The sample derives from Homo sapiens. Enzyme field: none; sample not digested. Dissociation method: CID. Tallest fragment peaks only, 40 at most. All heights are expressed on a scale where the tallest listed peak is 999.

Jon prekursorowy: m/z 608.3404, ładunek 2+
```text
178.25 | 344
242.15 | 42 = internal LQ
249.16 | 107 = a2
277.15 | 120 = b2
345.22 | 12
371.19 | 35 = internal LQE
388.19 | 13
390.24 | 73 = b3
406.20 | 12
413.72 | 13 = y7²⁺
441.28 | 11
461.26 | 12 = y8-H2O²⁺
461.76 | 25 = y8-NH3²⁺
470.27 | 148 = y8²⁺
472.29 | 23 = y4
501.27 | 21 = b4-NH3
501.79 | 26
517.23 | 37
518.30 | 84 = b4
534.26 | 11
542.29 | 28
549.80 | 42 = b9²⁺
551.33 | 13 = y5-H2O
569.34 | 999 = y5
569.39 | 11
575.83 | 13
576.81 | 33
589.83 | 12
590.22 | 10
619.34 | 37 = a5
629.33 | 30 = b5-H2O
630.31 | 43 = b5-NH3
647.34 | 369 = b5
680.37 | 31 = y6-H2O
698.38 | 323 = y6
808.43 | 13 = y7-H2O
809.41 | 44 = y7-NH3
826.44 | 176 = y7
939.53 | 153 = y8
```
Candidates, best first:
* YLLQEPPRTV, 0.99
Mods: none
Molecular formula: C56H90N14O16
Calculated monoisotopic mass: 1214.6659 Da
Explained intensity: 84%
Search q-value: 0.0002
Protein: PRKC apoptosis WT1 regulator protein (PAWR, Q96IZ0)
Position in protein: 213-222
Residues the ladder does not order: Y1-L2, P7-T9